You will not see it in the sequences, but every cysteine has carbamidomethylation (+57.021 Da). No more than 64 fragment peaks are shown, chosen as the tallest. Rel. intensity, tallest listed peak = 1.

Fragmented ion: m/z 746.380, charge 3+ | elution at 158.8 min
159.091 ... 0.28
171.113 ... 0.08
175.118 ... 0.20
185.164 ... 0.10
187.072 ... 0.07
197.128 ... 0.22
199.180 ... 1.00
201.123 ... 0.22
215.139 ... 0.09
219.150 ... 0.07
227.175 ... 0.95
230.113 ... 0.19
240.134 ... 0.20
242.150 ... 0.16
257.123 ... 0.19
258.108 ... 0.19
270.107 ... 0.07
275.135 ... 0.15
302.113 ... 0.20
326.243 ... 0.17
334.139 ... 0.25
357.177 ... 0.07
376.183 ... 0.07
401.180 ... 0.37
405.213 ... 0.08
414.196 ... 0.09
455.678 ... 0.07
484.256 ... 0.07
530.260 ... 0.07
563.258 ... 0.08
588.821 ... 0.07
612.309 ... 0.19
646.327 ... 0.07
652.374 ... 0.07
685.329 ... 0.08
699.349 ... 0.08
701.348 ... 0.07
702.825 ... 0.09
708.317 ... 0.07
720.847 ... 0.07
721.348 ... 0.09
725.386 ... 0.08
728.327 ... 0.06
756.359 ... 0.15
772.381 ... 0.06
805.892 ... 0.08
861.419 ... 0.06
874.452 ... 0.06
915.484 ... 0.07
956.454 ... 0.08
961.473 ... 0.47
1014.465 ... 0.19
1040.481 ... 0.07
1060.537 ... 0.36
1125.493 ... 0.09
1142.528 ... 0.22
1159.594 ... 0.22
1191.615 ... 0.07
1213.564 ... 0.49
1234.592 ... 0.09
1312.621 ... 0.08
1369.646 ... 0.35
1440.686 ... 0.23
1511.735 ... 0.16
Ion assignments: a2 199.18; b2 227.18; y10 1213.56; VWD internal 401.18; y12 1369.65; Imm-W 159.09; y13 1440.69; y2-NH3 201.12; y9 1142.53; WD internal 302.11; QE-CO internal 230.11; QE internal 258.11; y5 612.31; y8 1014.47; b3 326.24; IQ internal 242.15; y14 1511.74; y14++ 756.36; y13++ iso1 721.35; y9-NH3 1125.49; y17++ 956.45; y12++ 685.33; y6 725.39; VA internal 171.11; y9-NH3++ 563.26; y15++ 805.89; y11 1312.62; y4 484.26; y13++ 720.85; DVAA internal 357.18
ID: IIVWDVAAGVAQCEIQEHAK, 90%
Chemical formula: C99H157N27O30S; Bond coverage: 13 of 19; Protein: WD repeat-containing protein 11 (WDR11, Q9BZH6); Position in protein: 95-114; Precursor neutral mass: 2236.118 Da; Residues the ladder does not order: W4-D5, C13-E14, E17-K20

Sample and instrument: Species: Homo sapiens. Proteolysis was carried out with trypsin. Precursor fragmentation: HCD.